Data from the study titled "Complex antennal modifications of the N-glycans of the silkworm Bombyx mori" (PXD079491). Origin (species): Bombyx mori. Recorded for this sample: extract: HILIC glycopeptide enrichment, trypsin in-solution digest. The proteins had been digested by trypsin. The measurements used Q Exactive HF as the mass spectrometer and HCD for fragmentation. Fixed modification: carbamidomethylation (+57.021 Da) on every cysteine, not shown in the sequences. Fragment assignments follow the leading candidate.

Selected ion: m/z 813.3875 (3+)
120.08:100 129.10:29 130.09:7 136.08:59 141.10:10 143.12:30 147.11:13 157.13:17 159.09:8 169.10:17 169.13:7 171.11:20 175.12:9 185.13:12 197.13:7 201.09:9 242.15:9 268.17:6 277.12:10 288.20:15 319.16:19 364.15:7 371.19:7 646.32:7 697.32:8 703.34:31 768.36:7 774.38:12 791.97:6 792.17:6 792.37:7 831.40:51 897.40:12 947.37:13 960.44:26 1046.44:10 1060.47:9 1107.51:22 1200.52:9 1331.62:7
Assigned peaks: 120.08 [F immonium]; 129.10 [y1-H2O]; 130.09 [y1-NH3]; 136.08 [Y immonium]; 143.12 [a2]; 147.11 [y1]; 157.13 [internal AL-CO]; 171.11 [b2]; 185.13 [internal AL]; 201.09 [internal AE]; 242.15 [b3]; 277.12 [internal FE]; 319.16 [y3]; 364.15 [internal AEY]; 371.19 [b4]; 646.32 [y6]; 697.32 [b6]; 703.34 [y7]; 768.36 [b7]; 774.38 [y8]; 831.40 [y9]; 897.40 [b8]; 960.44 [y10]; 1060.47 [b9]; 1107.51 [y11]; 1200.52 [b11-H2O]; 1331.62 [b12]
Assignment: AVAEYYAEYSALFEGAGNNVGDK
Estimated probability: 0.99
Other contenders: n/a
PTMs: none
Theoretical neutral mass: 2437.1074 Da
Error: +13.6 ppm
Explained intensity: 82%
Bonds covered: 15 of 22
Organism: Bombyx mori
Precursor neutral mass: 2437.141 Da
Residues the ladder does not order: A1-V2, S10-L12, N18-V20, G21-D22